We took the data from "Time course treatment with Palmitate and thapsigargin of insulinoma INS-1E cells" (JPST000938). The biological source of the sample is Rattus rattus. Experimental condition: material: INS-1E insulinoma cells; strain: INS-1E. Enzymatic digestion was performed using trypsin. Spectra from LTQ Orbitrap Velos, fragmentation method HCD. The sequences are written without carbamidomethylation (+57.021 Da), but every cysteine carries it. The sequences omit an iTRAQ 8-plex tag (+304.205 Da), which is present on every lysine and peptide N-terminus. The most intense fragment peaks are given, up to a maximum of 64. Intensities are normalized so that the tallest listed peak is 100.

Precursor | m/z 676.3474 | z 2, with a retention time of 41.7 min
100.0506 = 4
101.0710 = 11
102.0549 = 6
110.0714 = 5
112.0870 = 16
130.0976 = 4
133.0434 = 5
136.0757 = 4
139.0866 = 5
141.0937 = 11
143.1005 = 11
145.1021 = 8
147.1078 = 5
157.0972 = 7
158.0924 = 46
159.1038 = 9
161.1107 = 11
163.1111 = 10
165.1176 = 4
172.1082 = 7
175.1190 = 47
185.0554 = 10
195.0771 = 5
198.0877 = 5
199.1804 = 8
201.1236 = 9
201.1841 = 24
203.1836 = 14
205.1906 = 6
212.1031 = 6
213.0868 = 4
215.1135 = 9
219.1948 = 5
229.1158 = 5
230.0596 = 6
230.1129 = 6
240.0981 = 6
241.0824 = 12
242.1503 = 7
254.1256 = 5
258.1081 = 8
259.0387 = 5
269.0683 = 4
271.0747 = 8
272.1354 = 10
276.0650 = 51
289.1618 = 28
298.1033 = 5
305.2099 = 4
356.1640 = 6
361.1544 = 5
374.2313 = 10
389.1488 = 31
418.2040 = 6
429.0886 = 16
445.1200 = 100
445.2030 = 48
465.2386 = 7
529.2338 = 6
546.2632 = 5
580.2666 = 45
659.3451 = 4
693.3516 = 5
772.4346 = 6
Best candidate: CDLIQEGGR (confident)
Theoretical neutral mass: 1350.6869 Da; Mass error: -4.9 ppm; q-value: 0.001; Protein match: [histone-H3]-N(6),N(6)-dimethyl-L-lysine(4) FAD-dependent demethylase (Kdm1b, D3ZP89); Protein positions: 469-477; Measured neutral mass: 1350.680 Da; Order not fixed by the main ion series: none
Matched peaks:
175.1190 y1
158.0924 y1-17
580.2666 b2
289.1618 y3
112.0870 immonium R-17
101.0710 immonium Q
272.1354 y3-17
215.1135 y2-17
465.2386 b1
772.4346 y7
418.2040 y4
529.2338 y5-17
102.0549 immonium E
546.2632 y5
693.3516 b3
133.0434 immonium C(cam)
659.3451 y6
305.2099 whole tag